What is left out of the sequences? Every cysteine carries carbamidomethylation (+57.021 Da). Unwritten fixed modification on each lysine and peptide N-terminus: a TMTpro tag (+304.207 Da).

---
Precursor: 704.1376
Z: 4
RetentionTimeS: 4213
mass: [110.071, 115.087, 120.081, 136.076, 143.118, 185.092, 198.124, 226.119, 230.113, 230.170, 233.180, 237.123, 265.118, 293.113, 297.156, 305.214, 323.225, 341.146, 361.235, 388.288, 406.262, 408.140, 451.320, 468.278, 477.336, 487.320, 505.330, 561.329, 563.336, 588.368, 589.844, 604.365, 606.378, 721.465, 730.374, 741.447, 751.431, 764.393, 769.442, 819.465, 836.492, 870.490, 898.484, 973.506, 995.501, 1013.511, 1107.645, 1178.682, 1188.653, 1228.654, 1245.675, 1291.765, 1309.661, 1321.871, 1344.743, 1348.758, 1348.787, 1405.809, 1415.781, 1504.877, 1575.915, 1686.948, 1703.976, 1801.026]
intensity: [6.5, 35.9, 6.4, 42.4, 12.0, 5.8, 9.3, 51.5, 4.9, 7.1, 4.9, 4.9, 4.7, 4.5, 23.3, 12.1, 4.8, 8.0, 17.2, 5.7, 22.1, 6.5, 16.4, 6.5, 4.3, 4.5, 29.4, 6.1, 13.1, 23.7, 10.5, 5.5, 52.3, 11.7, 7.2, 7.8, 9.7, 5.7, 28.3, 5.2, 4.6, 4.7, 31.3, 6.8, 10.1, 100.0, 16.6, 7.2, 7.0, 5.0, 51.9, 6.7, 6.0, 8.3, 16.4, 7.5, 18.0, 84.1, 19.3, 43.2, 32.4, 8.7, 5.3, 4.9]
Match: TVTYEDPQAVGGLASALDNRK (99%)
Modified residues: only the fixed ones | Elemental formula: C110[13C]14H203N29[15N]4O40 | Precursor error: -0.1 ppm | Backbone bonds with an ion: 17 of 20 | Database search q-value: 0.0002 | Precursor neutral mass: 2812.521 Da | Order not shown by the fragments: S15-L17, N19-R20
Assignments: 136.076 [imm. Y] | 198.124 [internal-PQ-CO] | 226.119 [internal-PQ] | 230.113 [internal-ASA] | 237.123 [internal-TY-CO] | 265.118 [internal-TY] | 293.113 [internal-YE] | 297.156 [internal-PQA] | 305.214 [whole tag] | 341.146 [internal-DPQ] | 361.235 [y3^2+] | 406.262 [b1] | 408.140 [internal-YED] | 451.320 [y1] | 477.336 [a2] | 487.320 [b2-H2O] | 505.330 [b2] | 588.368 [b3-H2O] | 589.844 [y8^2+] | 606.378 [b3] | 721.465 [y3] | 741.447 [a4] | 751.431 [b4-H2O] | 769.442 [b4] | 819.465 [y4-NH3] | 836.492 [y4] | 870.490 [a5] | 898.484 [b5] | 995.501 [b6-H2O] | 1013.511 [b6] | 1107.645 [y7] | 1178.682 [y8] | 1291.765 [y9] | 1309.661 [b9] | 1348.787 [y10] | 1405.809 [y11] | 1504.877 [y12] | 1575.915 [y13] | 1686.948 [y14-NH3] | 1703.976 [y14] | 1801.026 [y15]

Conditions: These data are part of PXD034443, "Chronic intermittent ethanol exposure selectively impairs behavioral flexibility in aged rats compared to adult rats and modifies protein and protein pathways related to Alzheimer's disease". The origin of the sample is Rattus norvegicus. Conditions of this sample: material: hippocampus; time: aged (70 weeks old at start); tmt mix: ethanol gavage and water gavage rats; fraction: 1. The protease used was trypsin. Acquisition instrument: Q Exactive HF.